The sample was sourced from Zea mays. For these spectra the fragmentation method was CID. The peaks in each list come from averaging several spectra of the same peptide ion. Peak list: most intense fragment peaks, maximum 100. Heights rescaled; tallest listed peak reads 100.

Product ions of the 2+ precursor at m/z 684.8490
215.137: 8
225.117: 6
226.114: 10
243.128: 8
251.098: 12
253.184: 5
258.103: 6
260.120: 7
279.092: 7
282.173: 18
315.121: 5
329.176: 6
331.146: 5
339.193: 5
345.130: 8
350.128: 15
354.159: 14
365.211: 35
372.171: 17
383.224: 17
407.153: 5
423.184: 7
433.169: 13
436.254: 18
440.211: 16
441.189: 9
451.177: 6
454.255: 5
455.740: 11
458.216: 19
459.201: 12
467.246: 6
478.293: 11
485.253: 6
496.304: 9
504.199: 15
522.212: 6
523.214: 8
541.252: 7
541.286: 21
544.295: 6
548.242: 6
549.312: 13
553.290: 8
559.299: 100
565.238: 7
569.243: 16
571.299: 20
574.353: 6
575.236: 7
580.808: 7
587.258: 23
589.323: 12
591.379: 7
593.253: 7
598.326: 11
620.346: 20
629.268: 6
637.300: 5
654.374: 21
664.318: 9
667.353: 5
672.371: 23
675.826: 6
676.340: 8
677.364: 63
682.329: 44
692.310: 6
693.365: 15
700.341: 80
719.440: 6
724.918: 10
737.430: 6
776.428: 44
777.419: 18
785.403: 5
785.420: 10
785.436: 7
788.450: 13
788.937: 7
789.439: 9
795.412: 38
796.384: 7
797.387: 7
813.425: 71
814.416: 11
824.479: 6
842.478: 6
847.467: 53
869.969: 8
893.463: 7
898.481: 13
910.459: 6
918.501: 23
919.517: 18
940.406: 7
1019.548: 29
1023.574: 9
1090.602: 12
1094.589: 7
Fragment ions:
- y(4)+, 549.312
- y(5)+, 620.346
- y(6)+, 677.364
- y(6)++, 339.193
- y(7)+, 776.428
- y(8)+, 847.467
- y(9)+, 918.501
- y(10)+, 1019.548
- y(11)+, 1090.602
- b(2)+, 279.092
- b(3)+, 350.128
- b(4)+, 451.177
- b(5)+, 522.212
- b(6)+, 593.253
- b(7)+, 692.310
- b(4)-H2O+, 433.169
- b(5)-H2O+, 504.199
- b(6)-H2O+, 575.236
- a(2)+, 251.098
- a(4)+, 423.184
- a(7)+, 664.318
- precursor-H2O++, 675.826
- precursor-NH3++, 676.340
- y(7)+ iso1, 777.419
- y(9)+ iso1, 919.517
Peptide call: DYATAAVGAFLNR (99%)
Chemical formula: C61H93N17O19
Monoisotopic mass: 1367.6834 Da
Backbone bonds with an ion: 8 of 12